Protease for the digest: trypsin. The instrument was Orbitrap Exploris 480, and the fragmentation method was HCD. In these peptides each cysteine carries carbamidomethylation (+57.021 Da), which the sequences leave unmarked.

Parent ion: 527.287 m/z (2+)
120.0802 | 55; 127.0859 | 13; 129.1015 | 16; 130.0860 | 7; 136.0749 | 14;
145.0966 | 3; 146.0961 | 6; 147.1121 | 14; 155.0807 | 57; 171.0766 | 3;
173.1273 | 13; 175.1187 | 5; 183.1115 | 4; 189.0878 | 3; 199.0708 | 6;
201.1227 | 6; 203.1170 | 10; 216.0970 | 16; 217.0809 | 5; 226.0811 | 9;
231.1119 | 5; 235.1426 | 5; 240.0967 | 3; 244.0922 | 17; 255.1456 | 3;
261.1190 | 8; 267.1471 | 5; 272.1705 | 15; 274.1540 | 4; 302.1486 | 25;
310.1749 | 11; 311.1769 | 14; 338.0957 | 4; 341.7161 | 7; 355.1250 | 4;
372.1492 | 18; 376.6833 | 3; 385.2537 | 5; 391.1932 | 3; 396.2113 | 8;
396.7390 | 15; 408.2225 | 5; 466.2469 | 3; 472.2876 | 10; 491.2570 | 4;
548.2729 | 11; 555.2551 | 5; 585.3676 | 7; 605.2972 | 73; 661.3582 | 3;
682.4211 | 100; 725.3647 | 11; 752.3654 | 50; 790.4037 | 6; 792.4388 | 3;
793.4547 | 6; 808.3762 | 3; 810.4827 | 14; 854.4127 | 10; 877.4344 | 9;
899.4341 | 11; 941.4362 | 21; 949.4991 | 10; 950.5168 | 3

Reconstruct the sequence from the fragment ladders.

The precursor, m/z 527.287 with charge state 2+, has neutral mass 1052.559 Da.

Beginning at water plus a proton (19.018), read the y ions from the C-terminus:
y1 175.1187: +156.1009 = R
y2 272.1705: +97.0518 = P
y3 385.2537: +113.0832 = L/I
y4 472.2876: +87.0339 = S
y5 585.3676: +113.0800 = L/I
y6 682.4211: +97.0535 = P
y7 810.4827: +128.0616 = Q
Final y -> MH+: 243.08 = a gap, perhaps D + Q, or E + N, or G + W

b series, N-terminal residue first, counted from a proton (1.007):
b2 244.0922: +243.0849 = a gap, perhaps D + Q, or E + N, or G + W
b3 372.1492: +128.0570 = Q

Sequence with mass gaps: [243.0849 Da]QPLSLPR. Any L could be I.

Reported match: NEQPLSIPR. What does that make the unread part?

NE weighs 243.086, for the gap of 243.0849.
Total: 1052.561 Da calculated, 1052.559 Da from the precursor.

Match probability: 99%
Ions assigned:
  175.12 y1+
  216.10 a2+
  226.08 b2-H2O+
  244.09 b2+
  255.15 y2-NH3+
  272.17 y2+
  341.72 y6++
  355.13 b3-NH3+
  372.15 b3+
  385.25 y3+
  396.74 y7-H2O++
  472.29 y4+
  585.37 y5+
  682.42 y6+
  793.45 y7-NH3+
  810.48 y7+